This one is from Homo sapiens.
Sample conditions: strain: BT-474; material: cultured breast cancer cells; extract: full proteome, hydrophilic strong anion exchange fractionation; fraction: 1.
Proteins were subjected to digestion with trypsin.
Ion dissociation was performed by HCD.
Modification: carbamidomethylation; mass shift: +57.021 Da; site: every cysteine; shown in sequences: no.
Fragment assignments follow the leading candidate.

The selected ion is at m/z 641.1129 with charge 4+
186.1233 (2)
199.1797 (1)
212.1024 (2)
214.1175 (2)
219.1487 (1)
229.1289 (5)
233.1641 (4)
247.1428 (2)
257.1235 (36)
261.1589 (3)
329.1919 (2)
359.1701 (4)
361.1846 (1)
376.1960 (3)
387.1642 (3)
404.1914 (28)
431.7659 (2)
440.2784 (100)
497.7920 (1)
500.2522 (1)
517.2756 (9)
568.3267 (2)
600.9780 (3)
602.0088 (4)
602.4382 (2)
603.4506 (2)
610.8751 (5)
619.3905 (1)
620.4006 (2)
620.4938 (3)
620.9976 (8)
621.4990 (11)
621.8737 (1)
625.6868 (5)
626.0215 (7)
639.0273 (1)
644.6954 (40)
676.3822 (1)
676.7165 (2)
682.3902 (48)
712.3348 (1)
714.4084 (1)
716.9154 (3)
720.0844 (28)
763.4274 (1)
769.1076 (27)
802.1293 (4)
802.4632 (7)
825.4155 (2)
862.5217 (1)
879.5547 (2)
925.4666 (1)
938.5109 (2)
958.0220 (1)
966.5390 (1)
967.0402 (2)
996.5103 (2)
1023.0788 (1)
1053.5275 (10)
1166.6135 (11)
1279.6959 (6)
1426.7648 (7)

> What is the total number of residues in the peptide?
Number of residues: 23.

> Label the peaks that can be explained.
329.1919 (y3), 879.5547 (y8), 440.2784 (y8++), 497.7920 (y9++), 610.8751 (y11++), 716.9154 (y13++), 568.3267 (y15+++), 602.0088 (y16+++), 625.6868 (y17+++), 966.5390 (y18++), 644.6954 (y18+++), 1023.0788 (y19++), 682.3902 (y19+++), 720.0844 (y20+++), 769.1076 (y21+++), 802.1293 (y22+++), 257.1235 (b2), 404.1914 (b3), 517.2756 (b4), 862.5217 (y8-NH3), 431.7659 (y8-NH3++), 958.0220 (y18-NH3++), 387.1642 (b3-NH3), 500.2522 (b4-NH3), 229.1289 (a2), 376.1960 (a3), 219.1487 (VF-CO internal), 233.1641 (FI-CO internal), 247.1428 (VF internal), 261.1589 (FI internal), 626.0215 (y17+++ 13C), 802.4632 (y22+++ 13C), 967.0402 (y18++ 13C)

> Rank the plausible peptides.
[Carbamyl]-NVFIIGATNRPDIIDPAILRPGR
Confidence in the match: firm

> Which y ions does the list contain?
y3, y8, y9, y11, y13, y15, y16, y17, y18, y19, y20, y21 and y22.

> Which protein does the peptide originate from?
Transitional endoplasmic reticulum ATPase (VCP, P55072), residues 616 to 638.

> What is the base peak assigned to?
m/z 440.2784, ion y8++, the last 8 residues (PAILRPGR), charge 2+.